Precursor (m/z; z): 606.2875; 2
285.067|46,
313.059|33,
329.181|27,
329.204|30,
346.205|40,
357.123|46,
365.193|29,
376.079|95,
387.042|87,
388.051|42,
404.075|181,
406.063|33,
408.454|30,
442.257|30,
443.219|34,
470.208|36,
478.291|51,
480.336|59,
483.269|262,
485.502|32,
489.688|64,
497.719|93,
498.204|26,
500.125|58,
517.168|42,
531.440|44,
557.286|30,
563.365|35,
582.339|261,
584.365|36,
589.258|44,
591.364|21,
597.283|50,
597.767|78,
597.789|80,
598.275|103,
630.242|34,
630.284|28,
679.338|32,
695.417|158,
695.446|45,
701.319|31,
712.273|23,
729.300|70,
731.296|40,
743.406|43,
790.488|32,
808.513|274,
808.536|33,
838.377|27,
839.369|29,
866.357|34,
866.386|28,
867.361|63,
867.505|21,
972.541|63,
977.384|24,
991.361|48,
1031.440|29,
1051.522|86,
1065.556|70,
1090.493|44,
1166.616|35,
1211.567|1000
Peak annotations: precursor (1211.567) | y7 (808.513) | y4 (483.269) | y5 (582.339) | b2 (404.075) | y6 (695.417) | precursor-NH3++ M+1 (598.275) | a2 (376.079) | b7++ (497.719) | y8 (1051.522) | precursor-NH3++ (597.767) | b5 (729.300) | precursor-H2O++ (597.283) | y3 (346.205) | int(Y(+79.97)LL) (470.208) | b4 (630.242) | b6 (866.357) | precursor-H3PO4++ (557.286) | int(VHQ) (365.193) | y3-NH3 (329.181) | b7-NH3 (977.384)
Sequence: C(+57.02)Y(+79.97)LLVHQAK, 0.99
Modified residues: carbamidomethylation on C1 and phosphorylation on Y2; Elemental formula: C51H83N14O16PS; Calculated mass: 1210.5570 Da; Mass error: +2.9 ppm; Matched intensity: 63%; Backbone bonds with an ion: 7 of 8; Protein match: RNA cytosine C(5)-methyltransferase NSUN2 (NSUN2, Q08J23); Protein positions: 221-229; Organism: Homo sapiens; Measured neutral mass: 1210.560 Da; Order not fixed by the main ion series: A8-K9

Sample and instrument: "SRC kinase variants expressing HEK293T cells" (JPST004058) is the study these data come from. The sample was prepared from Homo sapiens. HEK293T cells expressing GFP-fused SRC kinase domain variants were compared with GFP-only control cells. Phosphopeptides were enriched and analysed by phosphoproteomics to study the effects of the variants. Experimental condition: strain: HEK293T; material: cell lysate; extract: TiO2 phosphopeptide enrichment. Peptides were produced with trypsin as the protease.